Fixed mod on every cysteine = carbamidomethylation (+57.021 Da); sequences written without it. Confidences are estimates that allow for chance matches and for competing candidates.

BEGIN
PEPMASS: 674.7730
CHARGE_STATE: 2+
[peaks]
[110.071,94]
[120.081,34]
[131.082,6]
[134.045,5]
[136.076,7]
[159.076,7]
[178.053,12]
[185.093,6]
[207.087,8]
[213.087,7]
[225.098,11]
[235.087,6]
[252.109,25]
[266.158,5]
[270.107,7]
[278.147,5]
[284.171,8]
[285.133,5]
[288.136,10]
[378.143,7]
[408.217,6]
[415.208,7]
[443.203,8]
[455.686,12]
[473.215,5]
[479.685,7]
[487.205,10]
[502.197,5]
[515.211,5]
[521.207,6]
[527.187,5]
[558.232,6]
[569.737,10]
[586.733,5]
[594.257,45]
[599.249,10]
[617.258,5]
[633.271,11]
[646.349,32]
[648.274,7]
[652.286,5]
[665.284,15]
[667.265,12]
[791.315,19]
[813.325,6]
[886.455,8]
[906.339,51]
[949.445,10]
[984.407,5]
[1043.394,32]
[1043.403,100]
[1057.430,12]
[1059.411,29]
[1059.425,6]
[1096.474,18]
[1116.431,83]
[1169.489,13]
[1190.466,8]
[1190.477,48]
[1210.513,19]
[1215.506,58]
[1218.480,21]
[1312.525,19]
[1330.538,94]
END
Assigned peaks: 110.071 (Imm-H), 120.081 (Imm-F), 131.082 (a2), 134.045 (y1), 159.076 (b2), 278.147 (a3), 285.133 (int. FH), 288.136 (b3-H2O), 415.208 (a4), 443.203 (b4), 521.207 (b9-H2O 2+), 558.232 (b5), 586.733 (y10-H2O 2+), 599.249 (b11-H2O 2+), 791.315 (y7), 906.339 (y8), 1043.403 (y9), 1059.411 (b9), 1116.431 (b10), 1190.466 (y10), 1215.506 (b11)
Plausible peptides:
* GTFHDDRDDGVD: 0.99
Elemental formula: C54H77N17O24
Bonds covered: 7 of 11
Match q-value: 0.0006
Protein match: Isoform 3 of Bcl-2-associated transcription factor 1 (BCLAF1, Q9NYF8-3)
Organism: Homo sapiens
Residues the ladder does not order: G1-T2, D6-D9

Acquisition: Species: Homo sapiens. Recorded for this sample: strain: HEK293T; material: cell lysate immunoprecipitate; genotype: overexpression of tagged ZMYND8, ubiquitin and SPOP. The proteins were cleaved with trypsin. Measurements were performed with LTQ Orbitrap Elite as the instrument. Fragment m/z values are singly charged equivalents where a charge could be assigned, and as recorded otherwise.